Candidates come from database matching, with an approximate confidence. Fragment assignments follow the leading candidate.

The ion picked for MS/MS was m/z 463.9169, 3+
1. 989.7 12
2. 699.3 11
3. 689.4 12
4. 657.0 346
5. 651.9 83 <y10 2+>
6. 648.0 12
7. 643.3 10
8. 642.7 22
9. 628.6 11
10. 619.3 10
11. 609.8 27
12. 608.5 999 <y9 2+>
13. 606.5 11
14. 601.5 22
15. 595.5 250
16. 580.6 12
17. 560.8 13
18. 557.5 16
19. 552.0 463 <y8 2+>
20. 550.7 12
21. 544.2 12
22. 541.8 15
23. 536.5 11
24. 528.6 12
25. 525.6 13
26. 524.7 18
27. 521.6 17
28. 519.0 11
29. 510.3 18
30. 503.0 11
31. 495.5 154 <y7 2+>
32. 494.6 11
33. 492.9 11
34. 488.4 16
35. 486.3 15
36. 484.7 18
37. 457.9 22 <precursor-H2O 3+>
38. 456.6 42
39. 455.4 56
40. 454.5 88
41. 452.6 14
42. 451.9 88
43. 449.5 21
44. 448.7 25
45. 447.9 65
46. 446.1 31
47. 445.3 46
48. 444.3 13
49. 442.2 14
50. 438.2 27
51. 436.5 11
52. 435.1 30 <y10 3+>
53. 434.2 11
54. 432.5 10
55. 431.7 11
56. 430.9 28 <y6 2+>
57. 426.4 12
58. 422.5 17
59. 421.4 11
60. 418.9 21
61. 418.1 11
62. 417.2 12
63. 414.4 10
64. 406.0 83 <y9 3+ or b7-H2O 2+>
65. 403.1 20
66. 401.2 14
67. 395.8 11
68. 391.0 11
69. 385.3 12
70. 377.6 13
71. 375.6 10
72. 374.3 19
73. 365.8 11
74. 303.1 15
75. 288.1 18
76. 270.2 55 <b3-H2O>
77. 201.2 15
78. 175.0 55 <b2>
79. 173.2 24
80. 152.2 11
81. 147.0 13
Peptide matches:
#1 SSLIELWEERK, confident
Modifications: none | Monoisotopic mass: 1388.7300 Da | Intensity explained: 51% | Backbone bonds with an ion: 5 of 10 | Taxon: Magallana gigas | Neutral mass: 1388.729 Da | Stretches of unproven order: L6-K11

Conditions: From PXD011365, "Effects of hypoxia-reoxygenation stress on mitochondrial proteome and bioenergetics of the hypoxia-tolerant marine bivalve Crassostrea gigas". Species: Magallana gigas. Recorded for this sample: material: gill mitochondria. The digest was prepared with trypsin. The fragments were produced by CID. Fragment m/z values are accurate only to about 0.5.